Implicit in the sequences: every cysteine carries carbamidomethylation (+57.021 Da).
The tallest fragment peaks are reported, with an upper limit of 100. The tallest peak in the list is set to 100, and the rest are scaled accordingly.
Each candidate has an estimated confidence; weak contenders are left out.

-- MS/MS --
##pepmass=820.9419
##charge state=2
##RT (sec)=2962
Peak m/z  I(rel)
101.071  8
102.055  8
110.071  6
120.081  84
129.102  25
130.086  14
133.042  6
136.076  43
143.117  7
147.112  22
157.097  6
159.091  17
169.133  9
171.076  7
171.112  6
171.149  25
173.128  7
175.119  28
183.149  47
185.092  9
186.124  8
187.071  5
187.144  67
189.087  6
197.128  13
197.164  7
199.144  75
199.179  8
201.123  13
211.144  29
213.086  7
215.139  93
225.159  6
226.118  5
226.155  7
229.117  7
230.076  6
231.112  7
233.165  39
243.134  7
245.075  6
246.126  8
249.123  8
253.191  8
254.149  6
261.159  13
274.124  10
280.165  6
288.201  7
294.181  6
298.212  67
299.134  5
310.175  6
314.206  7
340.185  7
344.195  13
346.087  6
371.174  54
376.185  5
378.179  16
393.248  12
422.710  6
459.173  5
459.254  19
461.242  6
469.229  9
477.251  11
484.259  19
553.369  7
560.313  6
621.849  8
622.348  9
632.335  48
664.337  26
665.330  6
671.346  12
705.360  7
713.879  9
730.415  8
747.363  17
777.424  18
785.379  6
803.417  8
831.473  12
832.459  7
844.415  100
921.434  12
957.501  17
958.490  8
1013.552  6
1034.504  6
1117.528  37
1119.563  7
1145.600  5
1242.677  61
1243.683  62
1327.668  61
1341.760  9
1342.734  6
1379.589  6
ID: TIVPICLPDSGLAER, 99%
Modifications: only the fixed ones
Formula: C71H121N19O23S
Theoretical neutral mass: 1639.8603 Da
Share of listed intensity explained: 35%
Backbone bonds with an ion: 8 of 14
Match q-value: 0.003
Protein match: Vitamin K-dependent protein C (PROC, P04070)
Organism: Homo sapiens
Observed mass: 1639.869 Da
Cleavage: one end was not made by the enzyme
Residues the ladder does not order: T1-I2, P4-I5, S10-E14
Matched peaks: [(175.119, "y1"), (632.335, "y6"), (747.363, "y7"), (844.415, "y8"), (422.710, "y8²⁺"), (957.501, "y9"), (1117.528, "y10"), (1327.668, "y12"), (664.337, "y12²⁺"), (215.139, "b2"), (314.206, "b3"), (705.360, "y13-NH3²⁺"), (197.128, "b2-H2O"), (393.248, "b4-H2O"), (187.144, "a2"), (371.174, "PIC internal"), (484.259, "PICL internal"), (102.055, "E immonium"), (133.042, "C(cam) immonium")]

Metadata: The specimen is from Homo sapiens. Sample details: material: dental calculus; extract: EDTA demineralization, FASP tryptic digest. Enzymatic digestion was performed using trypsin. The experiment used Q Exactive HF as its mass spectrometer.